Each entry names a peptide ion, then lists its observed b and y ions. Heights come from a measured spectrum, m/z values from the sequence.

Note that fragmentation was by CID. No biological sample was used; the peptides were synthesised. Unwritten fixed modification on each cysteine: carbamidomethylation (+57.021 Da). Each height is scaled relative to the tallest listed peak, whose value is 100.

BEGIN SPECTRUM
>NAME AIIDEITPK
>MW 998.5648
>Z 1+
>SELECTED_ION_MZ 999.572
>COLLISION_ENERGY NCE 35
peak,m/z,Intensität,Zuordnung
1,298.213,3,b3
2,345.213,42,y3
3,413.239,13,b4
4,458.297,24,y4
5,542.282,69,b5
6,587.340,55,y5
7,655.366,45,b6
8,702.367,28,y6
9,756.414,100,b7
10,815.451,21,y7
11,853.467,7,b8
12,928.535,2,y8
END SPECTRUM

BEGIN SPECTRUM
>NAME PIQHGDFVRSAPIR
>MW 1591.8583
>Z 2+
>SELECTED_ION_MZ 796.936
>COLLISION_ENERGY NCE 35
peak,m/z,Intensität,Zuordnung
1,288.203,1,y2
2,339.203,11,b3
3,385.256,12,y3
4,398.193,1,b7++
5,399.751,1,y7++
6,447.727,1,b8++
7,456.293,12,y4
8,473.285,15,y8++
9,476.262,9,b4
10,530.799,3,y9++
11,533.283,7,b5
12,543.325,27,y5
13,559.309,4,y10++
14,569.294,3,b10++
15,604.812,6,b11++
16,627.839,14,y11++
17,648.310,89,b6
18,653.339,12,b12++
19,691.868,8,y12++
20,699.426,3,y6
21,748.410,10,y13++
22,894.447,7,b8
23,945.563,100,y8
24,1050.548,15,b9
25,1060.590,7,y9
26,1117.611,6,y10
27,1137.580,5,b10
28,1208.617,16,b11
29,1254.670,3,y11
30,1305.670,2,b12
31,1382.729,1,y12
32,1418.754,25,b13
END SPECTRUM

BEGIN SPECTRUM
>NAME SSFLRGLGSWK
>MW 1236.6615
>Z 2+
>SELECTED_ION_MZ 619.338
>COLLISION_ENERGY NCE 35
peak,m/z,Intensität,Zuordnung
1,175.071,1,b2
2,296.166,1,b5++
3,322.140,6,b3
4,324.179,1,y6++
5,333.192,19,y2
6,381.219,1,b7++
7,402.230,4,y7++
8,420.224,14,y3
9,435.224,4,b4
10,453.246,1,b9++
11,477.246,35,y4
12,532.306,57,y9++
13,546.285,3,b10++
14,575.822,15,y10++
15,590.330,11,y5
16,591.325,38,b5
17,647.351,29,y6
18,648.346,13,b6
19,761.430,51,b7
20,803.452,19,y7
21,818.452,32,b8
22,905.484,72,b9
23,916.536,16,y8
24,1063.605,30,y9
25,1091.563,100,b10
26,1150.637,1,y10
END SPECTRUM

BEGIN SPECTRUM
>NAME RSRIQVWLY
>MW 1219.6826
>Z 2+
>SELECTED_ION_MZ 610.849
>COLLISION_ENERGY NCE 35
peak,m/z,Intensität,Zuordnung
1,182.081,3,y1
2,244.140,1,b2
3,257.166,1,b4++
4,295.165,11,y2
5,321.196,4,b5++
6,370.730,7,b6++
7,400.242,4,b3
8,463.770,48,b7++
9,481.245,3,y3
10,489.282,3,y7++
11,513.326,5,b4
12,520.312,100,b8++
13,532.798,1,y8++
14,580.313,3,y4
15,641.384,2,b5
16,708.372,1,y5
17,740.453,5,b6
18,821.456,1,y6
19,926.532,7,b7
20,977.557,1,y7
21,1039.616,9,b8
22,1064.589,4,y8
END SPECTRUM

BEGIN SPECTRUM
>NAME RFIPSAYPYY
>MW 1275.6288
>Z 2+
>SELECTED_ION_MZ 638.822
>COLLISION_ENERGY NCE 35
peak,m/z,Intensität,Zuordnung
1,182.081,1,y1
2,301.176,1,b5++
3,304.177,1,b2
4,345.145,3,y2
5,417.261,17,b3
6,418.227,5,b7++
7,442.197,76,y3
8,466.753,16,b8++
9,514.314,2,b4
10,548.285,9,b9++
11,601.346,2,b5
12,605.261,12,y4
13,672.383,13,b6
14,676.298,1,y5
15,763.330,1,y6
16,835.446,100,b7
17,860.383,15,y7
18,932.499,1,b8
19,973.467,1,y8
20,1095.562,9,b9
21,1120.535,1,y9
END SPECTRUM

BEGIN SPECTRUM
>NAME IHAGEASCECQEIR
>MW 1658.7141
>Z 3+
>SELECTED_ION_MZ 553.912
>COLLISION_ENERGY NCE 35
peak,m/z,Intensität,Zuordnung
1,175.119,16,y1
2,190.108,1,b4++
3,209.126,1,y3++
4,251.150,7,b2
5,273.156,5,y4++
6,288.203,35,y2
7,290.148,12,b6++
8,322.187,3,b3
9,333.664,14,b7++
10,353.171,34,y5++
11,379.209,3,b4
12,413.679,10,b8++
13,417.246,56,y3
14,417.692,56,y6++
15,478.201,62,b9++
16,497.708,56,y7++
17,508.251,16,b5
18,541.224,47,y8++
19,545.304,100,y4
20,558.216,2,b10++
21,576.742,15,y9++
22,579.289,39,b6
23,622.245,41,b11++
24,641.264,3,y10++
25,666.321,42,b7
26,669.774,7,y11++
27,686.766,70,b12++
28,705.293,92,y12++
29,705.335,92,y5
30,743.308,39,b13++
31,773.822,1,y13++
32,826.351,20,b8
33,834.377,54,y6
34,955.394,18,b9
35,994.408,7,y7
36,1081.440,1,y8
37,1115.424,5,b10
38,1243.483,1,b11
END SPECTRUM

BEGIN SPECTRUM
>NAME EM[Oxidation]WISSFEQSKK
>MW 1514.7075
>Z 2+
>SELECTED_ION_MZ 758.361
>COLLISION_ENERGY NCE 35
peak,m/z,Intensität,Zuordnung
1,275.208,2,y2
2,277.085,5,b2
3,362.240,5,y3
4,427.224,2,y7++
5,463.165,10,b3
6,470.740,2,y8++
7,490.298,8,y4
8,527.282,4,y9++
9,576.249,5,b4
10,619.341,11,y5
11,620.322,25,y10++
12,663.281,3,b5
13,685.308,3,b11++
14,693.840,20,y11++
15,766.409,8,y6
16,853.441,27,y7
17,897.381,1,b7
18,940.473,100,y8
19,1026.424,2,b8
20,1053.557,26,y9
21,1154.482,2,b9
22,1239.637,23,y10
23,1241.514,14,b10
24,1369.609,3,b11
25,1386.672,1,y11
END SPECTRUM

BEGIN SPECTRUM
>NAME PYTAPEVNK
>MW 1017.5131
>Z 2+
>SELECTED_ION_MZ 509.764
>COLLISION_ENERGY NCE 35
peak,m/z,Intensität,Zuordnung
1,147.113,1,y1
2,245.137,1,y4++
3,261.123,26,b2
4,261.156,26,y2
5,293.663,1,y5++
6,329.182,1,y6++
7,360.224,4,y3
8,362.171,13,b3
9,433.208,11,b4
10,461.237,2,y8++
11,489.267,2,y4
12,530.261,1,b5
13,586.320,37,y5
14,657.357,19,y6
15,659.304,3,b6
16,758.372,100,b7
17,758.404,100,y7
18,872.415,3,b8
19,921.468,10,y8
END SPECTRUM

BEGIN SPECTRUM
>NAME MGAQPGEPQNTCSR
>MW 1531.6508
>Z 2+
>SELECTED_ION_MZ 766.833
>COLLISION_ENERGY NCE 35
peak,m/z,Intensität,Zuordnung
1,260.106,6,b3
2,262.151,1,y2
3,388.165,19,b4
4,422.182,3,y3
5,431.695,2,y7++
6,485.218,1,b5
7,523.229,3,y4
8,524.727,1,y9++
9,542.239,1,b6
10,573.254,20,y10++
11,637.272,9,y5
12,637.283,9,y11++
13,671.282,26,b7
14,672.802,6,y12++
15,701.312,1,y13++
16,862.384,66,y7
17,896.393,2,b9
18,991.426,3,y8
19,1010.436,2,b10
20,1048.448,4,y9
21,1111.484,1,b11
22,1145.500,100,y10
23,1271.514,1,b12
24,1273.559,1,y11
25,1344.596,1,y12
26,1358.546,1,b13
27,1401.618,1,y13
END SPECTRUM

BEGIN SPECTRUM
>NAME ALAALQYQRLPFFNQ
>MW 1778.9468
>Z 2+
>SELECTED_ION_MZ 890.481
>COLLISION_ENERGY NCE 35
peak,m/z,Intensität,Zuordnung
1,256.166,1,b3
2,261.119,1,y2
3,327.203,1,b4
4,408.188,1,y3
5,440.287,2,b5
6,461.251,1,y7++
7,508.288,1,b9++
8,525.280,1,y8++
9,555.256,1,y4
10,564.830,1,b10++
11,568.345,1,b6
12,613.356,1,b11++
13,652.309,18,y5
14,670.841,1,y10++
15,686.890,3,b12++
16,727.383,1,y11++
17,731.409,4,b7
18,760.425,9,b13++
19,762.902,1,y12++
20,765.393,3,y6
21,817.446,10,b14++
22,859.467,7,b8
23,921.494,2,y7
24,1015.568,16,b9
25,1049.553,1,y8
26,1128.652,100,b10
27,1212.616,1,y9
28,1225.705,1,b11
29,1340.675,1,y10
30,1372.774,10,b12
31,1453.759,1,y11
32,1519.842,10,b13
33,1524.796,1,y12
34,1633.885,1,b14
END SPECTRUM

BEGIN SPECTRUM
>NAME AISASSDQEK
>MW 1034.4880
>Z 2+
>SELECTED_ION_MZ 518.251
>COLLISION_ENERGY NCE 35
peak,m/z,Intensität,Zuordnung
1,147.113,1,y1
2,185.128,14,b2
3,272.160,6,b3
4,276.155,1,y2
5,343.198,4,b4
6,382.675,1,y7++
7,404.214,3,y3
8,426.191,15,y8++
9,430.230,6,b5
10,482.733,3,y9++
11,606.273,13,y5
12,632.289,1,b7
13,693.305,28,y6
14,760.347,1,b8
15,764.342,14,y7
16,851.374,100,y8
17,889.390,3,b9
18,964.458,1,y9
END SPECTRUM

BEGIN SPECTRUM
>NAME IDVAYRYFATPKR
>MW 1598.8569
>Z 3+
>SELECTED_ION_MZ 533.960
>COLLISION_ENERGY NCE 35
peak,m/z,Intensität,Zuordnung
1,152.111,1,y2++
2,175.119,3,y1
3,229.118,14,b2
4,251.161,1,y4++
5,303.214,1,y2
6,328.187,6,b3
7,359.698,2,b6++
8,360.214,2,y6++
9,399.224,2,b4
10,400.267,11,y3
11,441.745,1,y7++
12,501.314,16,y4
13,514.764,1,b8++
14,519.796,11,y8++
15,550.282,1,b9++
16,562.287,1,b5
17,572.352,11,y5
18,600.806,1,b10++
19,601.327,23,y9++
20,636.846,50,y10++
21,649.332,1,b11++
22,686.380,83,y11++
23,713.380,1,b12++
24,718.388,2,b6
25,719.420,2,y6
26,743.894,100,y12++
27,881.452,2,b7
28,882.483,2,y7
29,1028.520,1,b8
30,1038.584,1,y8
31,1099.557,2,b9
32,1200.605,1,b10
33,1201.648,1,y9
END SPECTRUM

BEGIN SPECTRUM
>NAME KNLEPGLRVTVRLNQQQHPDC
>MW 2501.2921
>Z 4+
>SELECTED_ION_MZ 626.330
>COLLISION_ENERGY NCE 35
peak,m/z,Intensität,Zuordnung
1,179.048,3,y1
2,243.140,2,b4++
3,243.145,2,b2
4,294.075,4,y2
5,320.177,1,b6++
6,356.229,3,b3
7,370.221,1,b10+++
8,391.128,20,y3
9,403.243,1,b11+++
10,454.769,1,b8++
11,455.277,1,b12+++
12,485.272,6,b4
13,492.972,2,b13+++
14,499.241,1,y12+++
15,504.303,2,b9++
16,528.187,7,y4
17,532.263,2,y13+++
18,570.249,5,y9++
19,573.672,8,b15+++
20,582.325,30,b5
21,584.297,6,y14+++
22,604.362,9,b11++
23,616.359,4,b16+++
24,621.992,1,y15+++
25,639.346,2,b6
26,640.999,3,y16+++
27,648.299,2,y10++
28,656.246,3,y5
29,659.045,7,b17+++
30,673.350,50,y17+++
31,682.412,1,b12++
32,697.833,1,y11++
33,704.731,14,b18+++
34,716.364,9,y18+++
35,737.082,7,b19+++
36,748.357,4,y12++
37,775.424,14,b20+++
38,784.304,3,y6
39,792.073,100,y20+++
40,795.976,7,b14++
41,797.891,2,y13++
42,860.005,2,b15++
43,908.531,1,b8
44,912.363,3,y7
45,924.034,5,b16++
46,932.484,1,y15++
47,988.063,8,b17++
48,1007.600,1,b9
49,1009.521,2,y17++
50,1026.406,3,y8
51,1056.593,2,b18++
52,1105.119,1,b19++
53,1108.647,1,b10
54,1130.584,1,y19++
55,1139.490,1,y9
56,1162.633,1,b20++
57,1187.606,1,y20++
58,1207.716,1,b11
59,1295.591,1,y10
60,1363.817,1,b12
61,1394.659,1,y11
END SPECTRUM